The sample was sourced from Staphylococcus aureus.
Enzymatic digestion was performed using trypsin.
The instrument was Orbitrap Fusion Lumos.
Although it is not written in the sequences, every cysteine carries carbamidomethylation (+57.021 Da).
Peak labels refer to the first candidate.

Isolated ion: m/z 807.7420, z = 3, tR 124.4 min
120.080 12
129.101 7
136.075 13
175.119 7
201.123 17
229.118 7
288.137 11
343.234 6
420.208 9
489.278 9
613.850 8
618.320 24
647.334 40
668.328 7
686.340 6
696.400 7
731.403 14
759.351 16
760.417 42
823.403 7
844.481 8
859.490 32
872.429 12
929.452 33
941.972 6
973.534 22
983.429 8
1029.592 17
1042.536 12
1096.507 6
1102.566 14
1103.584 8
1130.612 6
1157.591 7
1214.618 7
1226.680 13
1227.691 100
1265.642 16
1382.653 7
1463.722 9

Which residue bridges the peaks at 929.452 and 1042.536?
Spacing 113.084 -> leucine or isoleucine (L/I), residue mass 113.084.

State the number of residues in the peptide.
Peptide length = 20 residues.

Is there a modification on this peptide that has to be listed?
Yes, list oxidation on M3.

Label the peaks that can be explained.
175.119 [y1 +R], 489.278 [y4 +NSI], 618.320 [y5 +E], 731.403 [y6 +L], 844.481 [y7 +L], 973.534 [y8 +E], 1102.566 [y9 +E], 1265.642 [y10 +Y], 759.351 [b6], 872.429 [b7 +L], 929.452 [b8 +G], 1042.536 [b9 +L], 120.080 [imm F], 136.075 [imm Y]

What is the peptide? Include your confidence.
HFM(ox)VDILGLNYEELLENSIR
Probability: 99%